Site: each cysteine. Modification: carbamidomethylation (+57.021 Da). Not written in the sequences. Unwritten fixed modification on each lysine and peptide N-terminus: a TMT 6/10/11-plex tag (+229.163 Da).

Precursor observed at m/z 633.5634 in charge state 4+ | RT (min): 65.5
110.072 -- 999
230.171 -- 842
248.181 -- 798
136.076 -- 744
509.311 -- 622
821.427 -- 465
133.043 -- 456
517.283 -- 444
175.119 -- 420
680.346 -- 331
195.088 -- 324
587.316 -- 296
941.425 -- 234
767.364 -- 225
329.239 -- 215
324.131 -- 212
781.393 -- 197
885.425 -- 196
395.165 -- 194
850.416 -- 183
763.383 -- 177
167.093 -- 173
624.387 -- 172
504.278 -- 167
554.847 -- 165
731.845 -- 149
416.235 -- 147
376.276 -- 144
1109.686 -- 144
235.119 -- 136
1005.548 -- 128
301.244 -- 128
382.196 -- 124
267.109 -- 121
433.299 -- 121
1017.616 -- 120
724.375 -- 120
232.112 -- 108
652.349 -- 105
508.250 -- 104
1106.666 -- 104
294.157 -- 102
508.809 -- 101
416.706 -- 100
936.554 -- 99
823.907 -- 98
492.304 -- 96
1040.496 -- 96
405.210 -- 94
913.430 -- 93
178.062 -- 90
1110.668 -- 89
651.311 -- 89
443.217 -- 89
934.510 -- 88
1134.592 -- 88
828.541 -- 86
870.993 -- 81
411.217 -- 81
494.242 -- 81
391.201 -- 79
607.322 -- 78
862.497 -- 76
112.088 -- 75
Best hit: GETYTCVVGHEALPHM(ox)VTER
Estimated confidence: 99%
PTMs: oxidation on M16; Chemical formula: C105[13C]4H172N29[15N]O35S2; Monoisotopic mass: 2530.2147 Da; Error: +3.9 ppm; Explained intensity: 62%; Bonds covered: 13 of 19; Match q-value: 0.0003; Residues whose order the peaks leave open: G1-E2, V8-E11, P14-H15, T18-E19
Labelled peaks: 110.072 Imm-H, 112.088 Imm-R-NH3, 133.043 Imm-C(cam), 136.076 Imm-Y, 175.119 y1, 230.171 cleaved tag, 294.157 internal VGH, 324.131 internal GHE, 395.165 internal GHEA, 405.210 y3, 411.217 y7-CH4SO++, 416.235 b2, 443.217 y7++, 504.278 y4, 517.283 b3, 587.316 y5-CH4SO, 651.311 y5, 652.349 a4, 680.346 b4, 724.375 y6-CH4SO, 731.845 b11++, 763.383 b5-H2O, 767.364 b12++, 781.393 b5, 821.427 y7-CH4SO, 823.907 b13++, 885.425 y7, 913.430 a6, 934.510 y8-CH4SO, 941.425 b6, 1005.548 y9-CH4SO, 1040.496 b7, 1134.592 y10-CH4SO

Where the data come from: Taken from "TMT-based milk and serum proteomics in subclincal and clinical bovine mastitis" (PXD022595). Organism(s): Bos taurus. Sample details: material: serum. The protein sample was treated with trypsin for digestion. Measured on Q Exactive.